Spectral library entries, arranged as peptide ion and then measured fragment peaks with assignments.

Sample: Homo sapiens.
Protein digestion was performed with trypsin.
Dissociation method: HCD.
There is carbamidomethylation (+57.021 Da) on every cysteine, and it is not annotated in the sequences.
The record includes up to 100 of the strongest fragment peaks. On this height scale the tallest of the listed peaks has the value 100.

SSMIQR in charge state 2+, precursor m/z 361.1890
<peak mz="129.067" i="16"/>
<peak mz="129.104" i="1"/>
<peak mz="143.083" i="8"/>
<peak mz="147.078" i="37"/> [a2]
<peak mz="157.063" i="3"/> [b2-H2O]
<peak mz="158.094" i="1"/> [y1-NH3]
<peak mz="173.095" i="2"/>
<peak mz="175.073" i="23"/> [b2]
<peak mz="175.121" i="25"/> [y1]
<peak mz="191.087" i="8"/> [int(SM-CO)]
<peak mz="201.071" i="1"/> [int(SM-H2O)]
<peak mz="217.139" i="12"/> [int(MI-CO)]
<peak mz="219.082" i="4"/> [int(SM)]
<peak mz="242.153" i="3"/> [int(IQ)]
<peak mz="245.134" i="3"/> [int(MI)]
<peak mz="250.156" i="3"/>
<peak mz="260.109" i="1"/>
<peak mz="268.143" i="4"/>
<peak mz="269.127" i="4"/>
<peak mz="274.158" i="7"/> [y4++]
<peak mz="286.154" i="13"/> [y2-NH3]
<peak mz="288.104" i="11"/> [b3-H2O]
<peak mz="302.988" i="3"/>
<peak mz="303.181" i="37"/> [y2]
<peak mz="306.116" i="2"/> [b3]
<peak mz="317.673" i="1"/> [y5++]
<peak mz="344.998" i="1"/>
<peak mz="352.185" i="3"/> [parent-H2O++]
<peak mz="373.195" i="1"/> [int(MIQ)]
<peak mz="381.228" i="1"/>
<peak mz="399.240" i="4"/> [y3-NH3]
<peak mz="416.266" i="83"/> [y3]
<peak mz="426.249" i="1"/>
<peak mz="522.275" i="3"/>
<peak mz="530.280" i="4"/> [y4-NH3]
<peak mz="547.308" i="100"/> [y4]
<peak mz="616.327" i="6"/> [y5-H2O]
<peak mz="634.341" i="26"/> [y5]
<peak mz="644.326" i="8"/>
Probability: 90%
Runners-up: SSMLQR, 10%

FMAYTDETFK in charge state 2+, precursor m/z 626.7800
<peak mz="101.071" i="7"/>
<peak mz="102.055" i="12"/> [E immonium]
<peak mz="103.055" i="5"/>
<peak mz="110.071" i="6"/>
<peak mz="117.103" i="17"/>
<peak mz="120.081" i="83"/> [F immonium]
<peak mz="128.071" i="5"/>
<peak mz="129.102" i="33"/> [y1-H2O]
<peak mz="130.065" i="41"/>
<peak mz="130.086" i="19"/> [y1-NH3]
<peak mz="136.076" i="40"/> [Y immonium]
<peak mz="143.118" i="4"/>
<peak mz="143.725" i="3"/>
<peak mz="147.113" i="33"/> [y1]
<peak mz="155.082" i="12"/>
<peak mz="156.067" i="4"/>
<peak mz="159.092" i="22"/>
<peak mz="167.682" i="3"/>
<peak mz="170.060" i="16"/>
<peak mz="173.094" i="3"/>
<peak mz="173.128" i="76"/>
<peak mz="175.119" i="24"/>
<peak mz="185.092" i="4"/>
<peak mz="187.144" i="14"/>
<peak mz="187.380" i="4"/>
<peak mz="197.127" i="4"/>
<peak mz="201.123" i="15"/>
<peak mz="203.118" i="100"/>
<peak mz="207.113" i="6"/>
<peak mz="211.108" i="8"/>
<peak mz="212.102" i="4"/>
<peak mz="215.139" i="19"/>
<peak mz="217.082" i="4"/>
<peak mz="228.134" i="19"/>
<peak mz="230.685" i="4"/>
<peak mz="233.129" i="5"/>
<peak mz="251.121" i="91"/> [a2]
<peak mz="256.107" i="4"/>
<peak mz="258.145" i="7"/>
<peak mz="273.134" i="27"/>
<peak mz="279.116" i="34"/> [b2]
<peak mz="282.087" i="4"/>
<peak mz="294.182" i="8"/> [y2]
<peak mz="316.127" i="4"/>
<peak mz="338.332" i="3"/>
<peak mz="342.880" i="3"/>
<peak mz="350.154" i="5"/> [b3]
<peak mz="357.248" i="3"/>
<peak mz="395.229" i="8"/> [y3]
<peak mz="416.263" i="4"/>
<peak mz="442.764" i="6"/>
<peak mz="463.277" i="24"/>
<peak mz="513.251" i="13"/>
<peak mz="514.298" i="4"/>
<peak mz="519.817" i="4"/>
<peak mz="520.319" i="6"/>
<peak mz="524.271" i="7"/> [y4]
<peak mz="544.274" i="6"/>
<peak mz="555.360" i="4"/>
<peak mz="575.304" i="15"/>
<peak mz="608.235" i="60"/>
<peak mz="617.368" i="5"/>
<peak mz="619.817" i="6"/>
<peak mz="663.260" i="6"/>
<peak mz="704.871" i="22"/>
<peak mz="729.426" i="6"/>
<peak mz="740.341" i="26"/> [y6]
<peak mz="741.359" i="7"/>
<peak mz="762.826" i="4"/>
<peak mz="765.378" i="5"/>
<peak mz="771.853" i="3"/>
<peak mz="773.408" i="5"/>
<peak mz="779.380" i="4"/>
<peak mz="889.462" i="7"/>
<peak mz="903.409" i="38"/> [y7]
<peak mz="925.549" i="32"/>
<peak mz="956.445" i="4"/>
<peak mz="974.444" i="70"/> [y8]
<peak mz="1025.497" i="21"/>
<peak mz="1051.471" i="29"/>
<peak mz="1052.501" i="18"/>
<peak mz="1105.483" i="6"/> [y9]
Probability: 99%

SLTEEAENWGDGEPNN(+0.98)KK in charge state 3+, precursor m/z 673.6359
<peak mz="101.071" i="2"/>
<peak mz="102.056" i="4"/> [E immonium]
<peak mz="110.072" i="19"/>
<peak mz="120.081" i="6"/>
<peak mz="128.107" i="2"/>
<peak mz="129.102" i="8"/> [y1-H2O]
<peak mz="130.065" i="6"/>
<peak mz="130.086" i="4"/> [y1-NH3]
<peak mz="147.113" i="10"/> [y1]
<peak mz="155.093" i="5"/>
<peak mz="159.092" i="21"/> [W immonium]
<peak mz="168.066" i="2"/>
<peak mz="173.092" i="1"/> [int(EA-CO)]
<peak mz="173.128" i="100"/> [a2]
<peak mz="174.087" i="6"/>
<peak mz="175.119" i="9"/>
<peak mz="183.149" i="2"/>
<peak mz="185.165" i="1"/>
<peak mz="187.071" i="4"/> [int(GE)]
<peak mz="194.148" i="9"/>
<peak mz="201.087" i="2"/> [int(EA)]
<peak mz="201.123" i="24"/> [b2]
<peak mz="202.082" i="2"/>
<peak mz="203.102" i="11"/> [int(TE-CO)]
<peak mz="212.103" i="1"/> [int(PN)]
<peak mz="213.087" i="3"/> [int(TE-H2O)]
<peak mz="230.150" i="1"/>
<peak mz="231.098" i="15"/> [int(TE)]
<peak mz="241.081" i="2"/> [int(EE-H2O)]
<peak mz="244.129" i="2"/> [y4-NH3++]
<peak mz="244.165" i="2"/>
<peak mz="248.114" i="2"/>
<peak mz="249.097" i="2"/>
<peak mz="259.092" i="2"/> [int(EE)]
<peak mz="266.124" i="8"/>
<peak mz="273.134" i="2"/> [int(NW-CO)]
<peak mz="275.207" i="15"/> [y2]
<peak mz="284.160" i="2"/> [b3-H2O]
<peak mz="294.148" i="2"/>
<peak mz="301.129" i="3"/> [int(NW)]
<peak mz="301.168" i="3"/> [y5++]
<peak mz="302.171" i="7"/> [b3]
<peak mz="315.130" i="2"/> [int(AEN)]
<peak mz="327.130" i="2"/> [int(PNN(+0.98))]
<peak mz="330.129" i="2"/> [int(EEA)]
<peak mz="342.128" i="1"/> [int(TEE-H2O)]
<peak mz="360.140" i="7"/> [int(TEE)]
<peak mz="390.235" i="4"/> [y3]
<peak mz="394.201" i="1"/> [y7++]
<peak mz="413.202" i="2"/> [b4-H2O]
<peak mz="422.205" i="1"/>
<peak mz="431.177" i="2"/> [int(TEEA)]
<peak mz="455.222" i="2"/> [int(PNN(+0.98)K)]
<peak mz="480.224" i="1"/> [y9++]
<peak mz="508.252" i="2"/>
<peak mz="513.190" i="1"/>
<peak mz="532.249" i="3"/>
<peak mz="569.894" i="1"/>
<peak mz="573.265" i="1"/> [y10++]
<peak mz="583.318" i="2"/>
<peak mz="601.330" i="31"/> [y5]
<peak mz="621.772" i="2"/> [y11-NH3++]
<peak mz="624.822" i="2"/>
<peak mz="629.340" i="2"/>
<peak mz="630.291" i="4"/> [y11++]
<peak mz="642.339" i="16"/>
<peak mz="643.281" i="2"/>
<peak mz="661.289" i="7"/>
<peak mz="668.302" i="1"/>
<peak mz="670.324" i="2"/>
<peak mz="694.809" i="2"/> [y12++]
<peak mz="730.326" i="3"/> [y13++]
<peak mz="730.829" i="5"/>
<peak mz="785.841" i="2"/> [y14-H2O++]
<peak mz="786.341" i="4"/> [y14-NH3++]
<peak mz="787.397" i="11"/> [y7]
<peak mz="789.346" i="1"/>
<peak mz="794.847" i="8"/> [y14++]
<peak mz="844.349" i="5"/>
<peak mz="845.365" i="1"/>
<peak mz="850.859" i="2"/> [y15-NH3++]
<peak mz="856.369" i="1"/> [b8-H2O]
<peak mz="859.369" i="6"/> [y15++]
<peak mz="860.352" i="2"/>
<peak mz="901.884" i="2"/>
<peak mz="902.421" i="7"/> [y8]
<peak mz="905.479" i="2"/>
<peak mz="909.893" i="15"/> [y16++]
<peak mz="959.442" i="26"/> [y9]
<peak mz="969.471" i="2"/>
<peak mz="1018.561" i="2"/>
<peak mz="1054.532" i="2"/>
<peak mz="1082.557" i="6"/>
<peak mz="1145.524" i="7"/> [y10]
<peak mz="1210.605" i="2"/>
<peak mz="1218.458" i="2"/>
<peak mz="1259.562" i="3"/> [y11]
<peak mz="1388.610" i="1"/> [y12]
<peak mz="1389.617" i="2"/> [y12 13C]
<peak mz="1459.652" i="2"/> [y13]
Probability: 98%

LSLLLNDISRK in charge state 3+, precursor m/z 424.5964
<peak mz="102.056" i="3"/>
<peak mz="104.054" i="1"/>
<peak mz="110.072" i="8"/>
<peak mz="112.087" i="1"/> [R-NH3 immonium]
<peak mz="115.087" i="2"/>
<peak mz="120.081" i="17"/>
<peak mz="125.108" i="6"/>
<peak mz="128.107" i="4"/>
<peak mz="129.103" i="9"/> [y1-H2O]
<peak mz="130.066" i="3"/>
<peak mz="130.087" i="4"/> [y1-NH3]
<peak mz="136.076" i="3"/>
<peak mz="138.091" i="1"/>
<peak mz="147.113" i="9"/> [y1]
<peak mz="155.118" i="8"/>
<peak mz="157.134" i="5"/>
<peak mz="158.092" i="2"/>
<peak mz="159.092" i="3"/>
<peak mz="173.129" i="100"/> [a2]
<peak mz="175.120" i="8"/>
<peak mz="183.113" i="7"/> [b2-H2O]
<peak mz="185.128" i="1"/>
<peak mz="199.181" i="55"/> [int(LL-CO)]
<peak mz="200.139" i="1"/> [int(LN-CO)]
<peak mz="201.124" i="77"/> [b2]
<peak mz="211.107" i="1"/>
<peak mz="218.655" i="4"/>
<peak mz="227.115" i="1"/>
<peak mz="227.176" i="34"/> [int(LL)]
<peak mz="228.135" i="6"/> [int(LN)]
<peak mz="230.077" i="3"/> [int(ND)]
<peak mz="251.150" i="1"/>
<peak mz="252.170" i="5"/> [y4++]
<peak mz="262.151" i="7"/>
<peak mz="269.185" i="5"/>
<peak mz="272.172" i="2"/>
<peak mz="286.678" i="1"/>
<peak mz="288.203" i="3"/>
<peak mz="294.185" i="1"/>
<peak mz="296.197" i="14"/> [b3-H2O]
<peak mz="303.215" i="4"/> [y2]
<peak mz="314.208" i="36"/> [b3]
<peak mz="315.169" i="1"/>
<peak mz="317.681" i="3"/>
<peak mz="324.192" i="4"/>
<peak mz="340.258" i="1"/> [int(LLL)]
<peak mz="341.219" i="2"/> [int(LLN)]
<peak mz="343.161" i="7"/> [int(LND)]
<peak mz="358.189" i="3"/> [y6-NH3++]
<peak mz="366.704" i="11"/> [y6++]
<peak mz="367.245" i="1"/>
<peak mz="373.220" i="1"/> [y3-NH3]
<peak mz="375.236" i="6"/>
<peak mz="379.210" i="1"/>
<peak mz="390.247" i="27"/> [y3]
<peak mz="399.297" i="3"/> [a4]
<peak mz="401.286" i="4"/>
<peak mz="409.282" i="1"/> [b4-H2O]
<peak mz="414.241" i="1"/> [y7-H2O++]
<peak mz="414.731" i="4"/> [y7-NH3++]
<peak mz="427.292" i="6"/> [b4]
<peak mz="437.204" i="1"/>
<peak mz="456.246" i="4"/> [int(LLND)]
<peak mz="471.271" i="4"/> [y8-NH3++]
<peak mz="479.789" i="36"/> [y8++]
<peak mz="490.258" i="4"/>
<peak mz="503.331" i="29"/> [y4]
<peak mz="510.304" i="1"/>
<peak mz="518.307" i="1"/>
<peak mz="536.331" i="19"/> [y9++]
<peak mz="548.356" i="1"/>
<peak mz="570.838" i="3"/> [y10-H2O++]
<peak mz="579.846" i="26"/> [y10++]
<peak mz="584.835" i="1"/>
<peak mz="586.292" i="1"/>
<peak mz="600.343" i="1"/> [y5-H2O]
<peak mz="601.335" i="1"/> [y5-NH3]
<peak mz="604.305" i="10"/>
<peak mz="618.357" i="27"/> [y5]
<peak mz="625.376" i="1"/>
<peak mz="634.358" i="2"/>
<peak mz="635.349" i="1"/>
<peak mz="659.361" i="1"/>
<peak mz="677.395" i="3"/>
<peak mz="699.363" i="3"/>
<peak mz="714.388" i="3"/> [y6-H2O]
<peak mz="715.376" i="12"/> [y6-NH3]
<peak mz="717.387" i="9"/>
<peak mz="732.400" i="81"/> [y6]
<peak mz="743.372" i="4"/>
<peak mz="812.456" i="1"/>
<peak mz="827.466" i="3"/>
<peak mz="828.456" i="11"/> [y7-NH3]
<peak mz="830.472" i="5"/>
<peak mz="845.485" i="68"/> [y7]
<peak mz="856.445" i="3"/>
<peak mz="941.535" i="4"/> [y8-NH3]
<peak mz="958.569" i="27"/> [y8]
Probability: 99%